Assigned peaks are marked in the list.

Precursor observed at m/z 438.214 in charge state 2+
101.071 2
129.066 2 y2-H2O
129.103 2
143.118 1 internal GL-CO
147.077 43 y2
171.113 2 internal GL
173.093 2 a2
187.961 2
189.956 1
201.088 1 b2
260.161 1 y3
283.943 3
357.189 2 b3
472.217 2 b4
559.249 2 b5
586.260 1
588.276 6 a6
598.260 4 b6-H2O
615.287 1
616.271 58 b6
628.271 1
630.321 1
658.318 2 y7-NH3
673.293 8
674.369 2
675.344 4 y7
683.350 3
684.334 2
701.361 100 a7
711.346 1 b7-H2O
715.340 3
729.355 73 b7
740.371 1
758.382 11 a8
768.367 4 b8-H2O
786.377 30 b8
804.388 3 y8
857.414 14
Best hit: AERDSGLGA (high, 99%)
Modifications: none
Formula: C34H58N12O15
Calculated monoisotopic mass: 874.4145 Da
Share of listed intensity explained: 88%
Backbone bonds with an ion: 8 of 8
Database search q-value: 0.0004
Protein: TSC22 domain family protein 2 (TSC22D2, O75157)
Location: 212-220
Protein's organism: Homo sapiens
Precursor neutral mass: 874.413 Da
Residues the ladder does not order: none

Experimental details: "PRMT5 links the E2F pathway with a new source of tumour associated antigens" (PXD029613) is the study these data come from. The analysed material came from Homo sapiens. Recorded for this sample: strain: HCT116; material: colon cancer cells. No protease was used to prepare these peptides. The data come from Orbitrap Fusion Lumos.